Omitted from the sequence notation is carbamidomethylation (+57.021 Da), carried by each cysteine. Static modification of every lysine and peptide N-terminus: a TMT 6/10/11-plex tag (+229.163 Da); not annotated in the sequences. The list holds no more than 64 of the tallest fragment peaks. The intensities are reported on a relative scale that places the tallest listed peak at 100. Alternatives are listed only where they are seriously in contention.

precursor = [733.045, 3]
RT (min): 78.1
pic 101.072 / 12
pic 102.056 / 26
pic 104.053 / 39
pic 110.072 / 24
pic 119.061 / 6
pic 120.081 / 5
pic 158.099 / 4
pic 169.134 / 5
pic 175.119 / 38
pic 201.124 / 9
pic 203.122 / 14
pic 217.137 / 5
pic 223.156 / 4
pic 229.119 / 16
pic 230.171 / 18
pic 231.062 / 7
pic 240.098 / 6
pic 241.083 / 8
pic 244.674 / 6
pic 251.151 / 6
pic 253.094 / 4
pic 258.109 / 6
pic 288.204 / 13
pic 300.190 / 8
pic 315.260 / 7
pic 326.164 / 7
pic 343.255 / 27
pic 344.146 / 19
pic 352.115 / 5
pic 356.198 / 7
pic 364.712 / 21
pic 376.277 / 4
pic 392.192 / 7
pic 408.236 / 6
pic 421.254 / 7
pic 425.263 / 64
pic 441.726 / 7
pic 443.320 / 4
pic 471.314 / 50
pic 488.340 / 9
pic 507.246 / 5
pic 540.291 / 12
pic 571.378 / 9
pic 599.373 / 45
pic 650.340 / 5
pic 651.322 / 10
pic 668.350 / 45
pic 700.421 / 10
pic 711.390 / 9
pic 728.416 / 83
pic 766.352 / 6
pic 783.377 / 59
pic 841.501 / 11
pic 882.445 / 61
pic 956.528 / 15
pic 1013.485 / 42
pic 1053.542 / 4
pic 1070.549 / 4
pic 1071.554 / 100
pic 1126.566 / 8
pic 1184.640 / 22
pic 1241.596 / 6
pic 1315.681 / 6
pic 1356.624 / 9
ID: LQQELDDLMVDQDHLR
Est. probability: 99%
Mods: only the fixed ones | Theoretical neutral mass: 2196.1048 Da | Explained intensity: 90% | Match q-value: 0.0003 | From protein: Myosin-9 (MYH9, A0A669EV78) | Species: Oreochromis niloticus
Matched peaks:
101.072: imm(Q)
102.056: imm(E)
104.053: imm(M)
110.072: imm(H)
175.119: y1
201.124: internal-LD-CO
223.156: internal-HL-CO
229.119: internal-LD
230.171: whole tag
231.062: internal-DD
240.098: internal-QE-H2O
251.151: internal-HL
253.094: internal-DH
258.109: internal-QE
288.204: y2
315.260: a1
326.164: y5-NH3^2+
343.255: b1
344.146: internal-LDD
392.192: y6^2+
408.236: y3-NH3
425.263: y3
441.726: y7^2+
443.320: a2
471.314: b2
507.246: y8^2+
540.291: y4
571.378: a3
599.373: b3
650.340: y5-H2O
651.322: y5-NH3
668.350: y5
700.421: a4
711.390: b4-NH3
728.416: b4
766.352: y6-NH3
783.377: y6
841.501: b5
882.445: y7
956.528: b6
1013.485: y8
1053.542: b7-H2O
1071.554: b7
1126.566: y9
1184.640: b8
1241.596: y10
1315.681: b9
1356.624: y11

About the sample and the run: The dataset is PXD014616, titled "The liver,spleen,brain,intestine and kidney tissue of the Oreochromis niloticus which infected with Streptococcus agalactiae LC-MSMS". Organism: Oreochromis niloticus niloticus. Nile tilapia were infected with a virulent Streptococcus agalactiae strain (HN016) or its attenuated passage-derived strain (YM001), alongside uninfected controls, to study how the pathogen causes acute meningitis. Host tissues were analysed by TMT-labelled quantitative proteomics with high-pH peptide fractionation. Conditions of this sample: fraction: 5. Enzyme used for proteolysis: trypsin. MS2 spectra: HCD, acquired on Q Exactive.